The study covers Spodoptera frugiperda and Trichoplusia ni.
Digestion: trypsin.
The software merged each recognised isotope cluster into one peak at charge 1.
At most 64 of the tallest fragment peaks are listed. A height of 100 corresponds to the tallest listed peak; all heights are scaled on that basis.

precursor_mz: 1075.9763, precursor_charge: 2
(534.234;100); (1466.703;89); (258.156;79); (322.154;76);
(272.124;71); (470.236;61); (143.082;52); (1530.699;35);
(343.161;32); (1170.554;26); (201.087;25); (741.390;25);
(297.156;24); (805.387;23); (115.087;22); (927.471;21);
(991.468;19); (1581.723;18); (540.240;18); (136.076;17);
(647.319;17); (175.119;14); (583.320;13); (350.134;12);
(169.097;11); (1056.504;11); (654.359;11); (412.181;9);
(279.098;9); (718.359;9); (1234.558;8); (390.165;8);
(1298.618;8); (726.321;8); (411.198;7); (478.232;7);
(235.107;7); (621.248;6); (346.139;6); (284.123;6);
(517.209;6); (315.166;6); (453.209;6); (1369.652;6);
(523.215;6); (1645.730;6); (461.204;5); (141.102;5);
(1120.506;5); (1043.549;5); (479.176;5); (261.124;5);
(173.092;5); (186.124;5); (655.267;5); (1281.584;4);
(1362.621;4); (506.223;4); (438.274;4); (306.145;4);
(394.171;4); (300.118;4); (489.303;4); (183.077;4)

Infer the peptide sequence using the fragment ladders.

With m/z 1075.9763 and charge 2+, the precursor has a neutral mass of 2149.938 Da.

Start at 19.018 (water plus a proton) and follow the y series from the C-terminus:
y1 175.119: +156.101 = R
y2 322.154: +147.035 = M(+15.99)
y4 534.234: +212.080 = a gap (could be D + P, in either order)
y5 647.319: +113.085 = L/I
y6 718.359: +71.040 = A
y7 805.387: +87.028 = S
y8 991.468: +186.081 = W
y9 1120.506: +129.038 = E
y10 1234.558: +114.052 = N
y11 1362.621: +128.063 = Q
y13 1530.699: +168.078 = a gap (could be A + P, in either order)
y14 1645.730: +115.031 = D
MH+ exceeds the last y ion by 505.22, corresponding to an unresolved gap

b ions in order from the N-terminus, measured from a proton (1.007):
b2 143.082: +142.075 = a mass that would fit A + A
b3 272.124: +129.042 = E
b4 343.161: +71.037 = A
b5 506.223: +163.062 = Y
b6 621.248: +115.025 = D

Result: [142.075 Da]EAYD[168.078 Da]QNEWSAL[212.080 Da]M[+15.9949]R, incomplete where a mass is shown. L is written for L/I.

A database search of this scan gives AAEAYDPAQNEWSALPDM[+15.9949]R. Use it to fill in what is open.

142.075: AA, 142.074 by calculation
168.078: PA, 168.090 by calculation
212.080: PD, 212.080 by calculation
Calculated mass 2149.937 Da; observed 2149.938 Da.

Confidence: very high, 99%
Peak assignments:
| m/z | ion |
|---|---|
| 115.087 | a2 |
| 136.076 | imm. Y |
| 141.102 | internal PA-28 |
| 143.082 | b2 |
| 169.097 | internal PA |
| 173.092 | internal AE-28 |
| 175.119 | y1 |
| 183.077 | internal AE-18 |
| 201.087 | internal AE |
| 235.107 | internal AY |
| 258.156 | y2-64 |
| 272.124 | b3 |
| 279.098 | internal YD |
| 284.123 | internal DPA |
| 297.156 | internal PAQ |
| 315.166 | a4 |
| 322.154 | y2 |
| 343.161 | b4 |
| 350.134 | internal AYD |
| 411.198 | internal PAQN |
| 412.181 | internal DPAQ |
| 470.236 | y4-64 |
| 478.232 | a5 |
| 479.176 | internal EAYD |
| 506.223 | b5 |
| 517.209 | y4-17 |
| 534.234 | y4 |
| 540.240 | internal PAQNE |
| 583.320 | y5-64 |
| 621.248 | b6 |
| 647.319 | y5 |
| 654.359 | y6-64 |
| 718.359 | y6 |
| 726.321 | internal PAQNEW |
| 741.390 | y7-64 |
| 805.387 | y7 |
| 927.471 | y8-64 |
| 991.468 | y8 |
| 1056.504 | y9-64 |
| 1120.506 | y9 |
| 1170.554 | y10-64 |
| 1234.558 | y10 |
| 1298.618 | y11-64 |
| 1362.621 | y11 |
| 1369.652 | y12-64 |
| 1466.703 | y13-64 |
| 1530.699 | y13 |
| 1581.723 | y14-64 |
| 1645.730 | y14 |